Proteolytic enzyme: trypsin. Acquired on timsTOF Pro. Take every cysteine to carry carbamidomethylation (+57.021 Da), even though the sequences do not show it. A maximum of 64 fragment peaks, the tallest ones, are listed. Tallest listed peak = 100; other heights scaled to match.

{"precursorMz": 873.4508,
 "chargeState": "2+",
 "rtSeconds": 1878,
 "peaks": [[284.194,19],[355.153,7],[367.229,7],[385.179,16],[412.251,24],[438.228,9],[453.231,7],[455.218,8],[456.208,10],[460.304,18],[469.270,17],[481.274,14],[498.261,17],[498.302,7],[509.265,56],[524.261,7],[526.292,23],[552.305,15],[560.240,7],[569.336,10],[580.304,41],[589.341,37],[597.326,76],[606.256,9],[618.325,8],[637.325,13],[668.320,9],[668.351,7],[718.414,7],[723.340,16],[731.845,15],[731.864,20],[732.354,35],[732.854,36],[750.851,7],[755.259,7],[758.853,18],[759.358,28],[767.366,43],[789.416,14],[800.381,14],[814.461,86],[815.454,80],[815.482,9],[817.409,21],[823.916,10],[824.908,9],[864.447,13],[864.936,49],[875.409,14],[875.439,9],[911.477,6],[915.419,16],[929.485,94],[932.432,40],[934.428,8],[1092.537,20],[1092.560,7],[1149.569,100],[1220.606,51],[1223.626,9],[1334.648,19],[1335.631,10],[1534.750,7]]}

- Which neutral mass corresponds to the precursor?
  (m/z − 1.00728) × 2 = 1744.887 Da.

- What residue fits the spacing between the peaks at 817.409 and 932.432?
  Peak-to-peak difference 115.023; matches aspartate (D), residue mass 115.027.

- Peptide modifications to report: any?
  None to report.

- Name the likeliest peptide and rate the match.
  {"VLAQNAGYDPQETLVK": 0.99}

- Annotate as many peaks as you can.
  [(1149.569, "y10"), (929.485, "y8"), (814.461, "y7"), (597.326, "b6"), (509.265, "b5-17"), (1220.606, "y11"), (864.936, "p-17^2"), (767.366, "y14^2"), (580.304, "b6-17"), (932.432, "b9"), (589.341, "y5"), (759.358, "y14-17^2 iso1"), (412.251, "b4"), (526.292, "b5"), (817.409, "b8"), (731.864, "y13^2"), (284.194, "b3"), (1334.648, "y12"), (460.304, "y4"), (758.853, "y14-17^2"), (915.419, "b9-17"), (723.340, "y13-17^2"), (385.179, "internal AQNA"), (789.416, "a8"), (800.381, "b8-17"), (864.447, "p-18^2"), (637.325, "b7-17"), (569.336, "a6"), (456.208, "internal PQET"), (823.916, "y15^2"), (498.302, "a5"), (668.351, "internal PQETLV"), (1092.560, "y9"), (911.477, "y8-18")]

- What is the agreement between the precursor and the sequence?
  Against the calculated m/z of 873.4571, the error is -7.2 ppm.

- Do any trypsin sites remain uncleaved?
  It has none.

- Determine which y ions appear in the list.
  y4, y5, y7, y8, y9, y10, y11, y12, y13, y14 and y15.